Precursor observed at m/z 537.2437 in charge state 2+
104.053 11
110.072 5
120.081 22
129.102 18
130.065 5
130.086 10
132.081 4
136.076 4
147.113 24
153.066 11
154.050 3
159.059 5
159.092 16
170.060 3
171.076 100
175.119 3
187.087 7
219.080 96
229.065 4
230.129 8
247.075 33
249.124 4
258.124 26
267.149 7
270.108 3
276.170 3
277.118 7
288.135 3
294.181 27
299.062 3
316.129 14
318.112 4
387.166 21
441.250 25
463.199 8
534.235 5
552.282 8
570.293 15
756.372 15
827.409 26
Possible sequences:
1. DMAWEFFK - 99%
Elemental formula: C52H68N10O13S
Precursor mass error: +3.8 ppm
Intensity explained: 74%
Bonds covered: 6 of 7
Fragment assignments:
147.113: y1+
294.181: y2+
441.250: y3+
570.293: y4+
756.372: y5+
827.409: y6+
247.075: b2+
318.112: b3+
129.102: y1-H2O+
130.086: y1-NH3+
276.170: y2-H2O+
552.282: y4-H2O+
229.065: b2-H2O+
219.080: a2+
230.129: AW-CO internal
249.124: EF-CO internal
258.124: AW internal
277.118: EF internal
288.135: WE-CO internal
316.129: WE internal
387.166: AWE internal
463.199: WEF internal
534.235: AWEF internal
104.053: Imm-M
120.081: Imm-F
159.092: Imm-W

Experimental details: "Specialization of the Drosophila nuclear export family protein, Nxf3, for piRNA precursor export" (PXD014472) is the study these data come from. The sample derives from Drosophila melanogaster. Recorded for this sample: strain: w1118; material: ovary; genotype: wild type (control); time: 3-5 days old; treatment: Nxf3 immunoprecipitation; extract: anti-Nxf3 immunoprecipitate, on-bead trypsin digest. Proteolytic enzyme: trypsin. The fragmentation method was HCD, and the measurements were made on Q Exactive HF.